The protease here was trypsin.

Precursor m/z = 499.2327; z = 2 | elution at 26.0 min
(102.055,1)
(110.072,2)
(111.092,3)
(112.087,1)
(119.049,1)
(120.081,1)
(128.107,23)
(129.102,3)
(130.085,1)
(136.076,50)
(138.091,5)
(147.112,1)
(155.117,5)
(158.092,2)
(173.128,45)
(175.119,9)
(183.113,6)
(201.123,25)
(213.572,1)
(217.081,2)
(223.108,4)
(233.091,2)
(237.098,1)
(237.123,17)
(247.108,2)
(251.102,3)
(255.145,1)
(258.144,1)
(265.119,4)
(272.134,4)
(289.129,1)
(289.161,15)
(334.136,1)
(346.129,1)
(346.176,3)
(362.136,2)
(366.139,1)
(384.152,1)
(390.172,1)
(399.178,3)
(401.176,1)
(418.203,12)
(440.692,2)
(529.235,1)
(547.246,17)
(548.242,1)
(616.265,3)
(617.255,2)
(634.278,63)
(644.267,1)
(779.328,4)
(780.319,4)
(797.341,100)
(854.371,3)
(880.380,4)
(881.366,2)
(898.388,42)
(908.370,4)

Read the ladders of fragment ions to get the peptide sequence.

Precursor m/z 499.2327, charge 2+, neutral mass 996.451 Da.

y fragments, read from the C-terminus, starting with one water and one proton (19.018):
y1 175.119: +156.101 = R
y2 289.161: +114.042 = N
y3 418.203: +129.042 = E
y4 547.246: +129.043 = E
y5 634.278: +87.032 = S
y6 797.341: +163.063 = Y
y7 898.388: +101.047 = T
Remainder from the last y ion to MH+: 99.07 = V

The matched sequence, VTYSEENR, has a theoretical mass of 996.451 Da.

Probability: 0.99
Annotation:
- 102.06: Imm-E
- 112.09: Imm-R-NH3
- 136.08: Imm-Y
- 158.09: y1-NH3
- 173.13: a2
- 175.12: y1
- 183.11: b2-H2O
- 201.12: b2
- 217.08: internal SE
- 223.11: internal YS-CO
- 233.09: internal YS-H2O
- 251.10: internal YS
- 265.12: y4-H2O²⁺
- 272.13: y2-NH3
- 289.16: y2
- 346.18: b3-H2O
- 390.17: y6-H2O²⁺
- 399.18: y6²⁺
- 401.18: y3-NH3
- 418.20: y3
- 440.69: y7-H2O²⁺
- 529.24: y4-H2O
- 547.25: y4
- 616.27: y5-H2O
- 617.26: y5-NH3
- 634.28: y5
- 779.33: y6-H2O
- 780.32: y6-NH3
- 797.34: y6
- 880.38: y7-H2O
- 881.37: y7-NH3
- 898.39: y7